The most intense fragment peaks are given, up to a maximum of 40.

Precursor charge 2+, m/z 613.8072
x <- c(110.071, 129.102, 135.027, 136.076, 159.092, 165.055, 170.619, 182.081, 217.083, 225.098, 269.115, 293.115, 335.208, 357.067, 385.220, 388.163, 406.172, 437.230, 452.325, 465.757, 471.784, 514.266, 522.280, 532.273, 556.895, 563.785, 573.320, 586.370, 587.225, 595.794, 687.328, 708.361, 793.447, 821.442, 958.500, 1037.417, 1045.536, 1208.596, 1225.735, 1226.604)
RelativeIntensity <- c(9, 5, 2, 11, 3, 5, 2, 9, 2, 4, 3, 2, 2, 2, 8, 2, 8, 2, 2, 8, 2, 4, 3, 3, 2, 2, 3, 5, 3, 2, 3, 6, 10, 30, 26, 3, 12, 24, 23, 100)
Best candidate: RLDHWIHSY (almost certain, 99%)
PTMs: none; Molecular formula: C57H79N17O14; Theoretical neutral mass: 1225.5992 Da; Error: +0.5 ppm; Explained intensity: 70%; Backbone bonds with an ion: 6 of 8; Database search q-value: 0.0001; Measured neutral mass: 1225.600 Da; Residues the ladder does not order: R1-D3
Fragment ions: Imm-H at 110.07 | Imm-Y at 136.08 | Imm-W at 159.09 | y1 at 182.08 | y2 at 269.12 | b3 at 385.22 | y3-H2O at 388.16 | y3 at 406.17 | internal HWI at 437.23 | b8-H2O^2 at 514.27 | b4 at 522.28 | y5-H2O at 687.33 | b5 at 708.36 | a6 at 793.45 | b6 at 821.44 | b7 at 958.50 | b8 at 1045.54 | p at 1226.60

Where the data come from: Species sampled: Homo sapiens. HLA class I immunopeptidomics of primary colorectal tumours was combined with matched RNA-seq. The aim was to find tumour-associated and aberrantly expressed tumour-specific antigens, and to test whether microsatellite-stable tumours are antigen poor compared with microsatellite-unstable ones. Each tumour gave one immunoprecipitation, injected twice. Conditions of this sample: material: primary tumor tissue (colon); clinical group: colorectal adenocarcinoma; extract: HLA class I peptides (W6/32 immunoprecipitation). The experiment did not involve protease digestion of the sample. Measured on Orbitrap Ascend.